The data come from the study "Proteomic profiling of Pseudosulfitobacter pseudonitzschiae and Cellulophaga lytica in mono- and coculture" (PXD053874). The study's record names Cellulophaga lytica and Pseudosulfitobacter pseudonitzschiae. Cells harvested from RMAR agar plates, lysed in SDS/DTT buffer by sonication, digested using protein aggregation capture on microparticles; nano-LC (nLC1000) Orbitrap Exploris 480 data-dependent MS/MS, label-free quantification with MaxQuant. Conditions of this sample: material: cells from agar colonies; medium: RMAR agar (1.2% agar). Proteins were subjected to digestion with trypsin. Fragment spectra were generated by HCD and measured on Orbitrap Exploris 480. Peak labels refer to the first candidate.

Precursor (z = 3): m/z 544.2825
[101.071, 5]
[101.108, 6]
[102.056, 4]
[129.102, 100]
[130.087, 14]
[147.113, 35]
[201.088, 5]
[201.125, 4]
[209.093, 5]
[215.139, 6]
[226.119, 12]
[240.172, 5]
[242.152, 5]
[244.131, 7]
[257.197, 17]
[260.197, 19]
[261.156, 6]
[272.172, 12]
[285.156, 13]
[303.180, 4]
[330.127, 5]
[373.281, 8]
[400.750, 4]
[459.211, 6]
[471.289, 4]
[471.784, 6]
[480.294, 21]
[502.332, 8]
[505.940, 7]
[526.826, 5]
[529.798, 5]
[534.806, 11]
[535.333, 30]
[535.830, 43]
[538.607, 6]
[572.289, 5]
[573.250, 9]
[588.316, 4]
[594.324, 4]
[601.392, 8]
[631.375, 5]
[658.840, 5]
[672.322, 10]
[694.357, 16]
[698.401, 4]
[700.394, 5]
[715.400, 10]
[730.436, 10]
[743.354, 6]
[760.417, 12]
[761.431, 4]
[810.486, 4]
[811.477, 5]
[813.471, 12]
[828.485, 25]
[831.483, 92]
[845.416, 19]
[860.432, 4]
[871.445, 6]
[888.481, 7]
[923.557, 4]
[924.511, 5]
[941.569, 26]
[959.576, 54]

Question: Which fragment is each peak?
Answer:
129.102: y1-H2O+
147.113: y1+
694.357: y12++
130.087: y1-NH3+
760.417: y6+
226.119: b2-H2O+
672.322: b6+
573.250: b5+
502.332: y4+
244.131: b2+
888.481: y7+
505.940: y13+++
261.156: y2+
871.445: y7-NH3+
101.108: immonium K
743.354: b7+
538.607: precursor-NH3+++
330.127: internal AEE
101.071: immonium Q
631.375: y5+
658.840: y11++
529.798: y9++
594.324: y10++
102.056: immonium E

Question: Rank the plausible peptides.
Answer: DKAEEVAQEEKINK, 0.99
Another precursor seems to contribute: KKTEVEILK, charge 2, m/z 544.34; its peaks: b2+ 257.197, y2+ 260.197, y3+ 373.281, y5+ 601.392, b6+ 715.400, y6+ 730.436, b7+ 828.485, y7+ 831.483, b8+ 941.569, y8+ 959.576